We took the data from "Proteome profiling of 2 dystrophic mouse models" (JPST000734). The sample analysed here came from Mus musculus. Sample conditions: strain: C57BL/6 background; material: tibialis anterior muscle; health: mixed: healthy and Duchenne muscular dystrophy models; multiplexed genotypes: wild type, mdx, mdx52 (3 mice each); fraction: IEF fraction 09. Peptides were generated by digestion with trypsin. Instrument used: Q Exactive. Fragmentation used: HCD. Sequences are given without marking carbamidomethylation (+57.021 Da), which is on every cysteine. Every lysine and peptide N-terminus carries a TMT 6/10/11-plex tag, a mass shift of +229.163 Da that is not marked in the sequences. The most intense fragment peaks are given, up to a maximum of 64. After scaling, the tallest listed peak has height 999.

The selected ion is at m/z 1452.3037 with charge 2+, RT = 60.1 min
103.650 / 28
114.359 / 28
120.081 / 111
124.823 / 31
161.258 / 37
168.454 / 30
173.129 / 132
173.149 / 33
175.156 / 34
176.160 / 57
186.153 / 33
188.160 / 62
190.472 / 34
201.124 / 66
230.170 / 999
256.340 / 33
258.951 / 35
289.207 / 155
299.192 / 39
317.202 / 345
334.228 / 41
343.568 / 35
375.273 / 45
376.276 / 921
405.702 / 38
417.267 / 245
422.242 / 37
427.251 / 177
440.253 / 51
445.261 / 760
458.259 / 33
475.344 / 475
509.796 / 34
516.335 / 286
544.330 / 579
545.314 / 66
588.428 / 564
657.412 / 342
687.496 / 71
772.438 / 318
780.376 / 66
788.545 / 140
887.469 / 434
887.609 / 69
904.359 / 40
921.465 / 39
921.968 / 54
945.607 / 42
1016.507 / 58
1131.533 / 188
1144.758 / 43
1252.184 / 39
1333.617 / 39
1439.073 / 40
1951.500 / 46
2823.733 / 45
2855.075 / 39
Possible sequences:
- SQVLDDEDSNNITVGSLVTVLVK	99%
Matched intensity: 83% | Species: Mus musculus
Marked peaks:
103.650 / 28 unassigned
114.359 / 28 unassigned
120.081 / 111 unassigned
124.823 / 31 unassigned
161.258 / 37 unassigned
168.454 / 30 unassigned
173.129 / 132 int TV-CO
173.149 / 33 unassigned
175.156 / 34 unassigned
176.160 / 57 unassigned
186.153 / 33 unassigned
188.160 / 62 unassigned
190.472 / 34 unassigned
201.124 / 66 int TV
230.170 / 999 whole tag
256.340 / 33 unassigned
258.951 / 35 unassigned
289.207 / 155 a1
299.192 / 39 unassigned
317.202 / 345 b1
334.228 / 41 unassigned
343.568 / 35 unassigned
375.273 / 45 unassigned
376.276 / 921 y1
405.702 / 38 unassigned
417.267 / 245 a2
422.242 / 37 unassigned
427.251 / 177 b2-H2O
440.253 / 51 unassigned
445.261 / 760 b2
458.259 / 33 unassigned
475.344 / 475 y2
509.796 / 34 unassigned
516.335 / 286 a3
544.330 / 579 b3
545.314 / 66 unassigned
588.428 / 564 y3
657.412 / 342 b4
687.496 / 71 y4
772.438 / 318 b5
780.376 / 66 unassigned
788.545 / 140 y5
887.469 / 434 b6
887.609 / 69 y6
904.359 / 40 unassigned
921.465 / 39 unassigned
921.968 / 54 unassigned
945.607 / 42 unassigned
1016.507 / 58 b7
1131.533 / 188 b8
1144.758 / 43 y9
1252.184 / 39 unassigned
1333.617 / 39 unassigned
1439.073 / 40 unassigned
1951.500 / 46 unassigned
2823.733 / 45 unassigned
2855.075 / 39 unassigned